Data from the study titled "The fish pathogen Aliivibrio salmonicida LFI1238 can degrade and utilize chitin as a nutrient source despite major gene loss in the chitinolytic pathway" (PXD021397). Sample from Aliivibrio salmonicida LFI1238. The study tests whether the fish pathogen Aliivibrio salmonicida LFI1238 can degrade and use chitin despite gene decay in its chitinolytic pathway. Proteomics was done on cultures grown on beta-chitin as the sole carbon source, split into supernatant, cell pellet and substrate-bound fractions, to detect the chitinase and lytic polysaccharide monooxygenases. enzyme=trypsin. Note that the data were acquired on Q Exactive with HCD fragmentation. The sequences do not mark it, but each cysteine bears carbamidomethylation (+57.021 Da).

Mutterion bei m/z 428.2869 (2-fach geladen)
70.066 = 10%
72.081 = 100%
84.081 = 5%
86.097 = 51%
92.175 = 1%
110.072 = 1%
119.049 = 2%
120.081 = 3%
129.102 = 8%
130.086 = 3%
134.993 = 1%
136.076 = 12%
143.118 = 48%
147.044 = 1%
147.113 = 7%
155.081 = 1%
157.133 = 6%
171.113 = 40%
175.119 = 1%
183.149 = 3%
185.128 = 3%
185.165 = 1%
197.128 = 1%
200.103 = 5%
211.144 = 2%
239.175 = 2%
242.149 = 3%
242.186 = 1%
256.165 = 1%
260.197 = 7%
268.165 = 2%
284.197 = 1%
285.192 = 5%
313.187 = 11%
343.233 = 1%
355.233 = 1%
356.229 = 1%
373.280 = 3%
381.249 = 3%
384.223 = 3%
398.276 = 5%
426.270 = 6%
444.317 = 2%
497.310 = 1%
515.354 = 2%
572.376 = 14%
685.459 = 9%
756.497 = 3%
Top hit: VALGAALLK - 0.99
Modified residues: none
Molecular formula: C40H74N10O10
Mass error: +0.4 ppm
Matched intensity: 83%
Bond coverage: 8 of 8
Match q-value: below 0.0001
From protein: Outer membrane protein assembly factor BamA (yaeT, B6EK49)
Taxon: Aliivibrio salmonicida
Residues the ladder does not order: none
Labelled peaks:
147.11,y1
260.20,y2
373.28,y3
444.32,y4
515.35,y5
572.38,y6
685.46,y7
343.23,y7++
756.50,y8
171.11,b2
284.20,b3
129.10,y1-H2O
130.09,y1-NH3
242.19,y2-H2O
143.12,a2
157.13,int AL-CO
185.13,int AL
200.10,int GAA
242.15,int ALG
256.17,int AAL
313.19,int ALGA
72.08,imm. V
84.08,imm. K-NH3
86.10,imm. L/I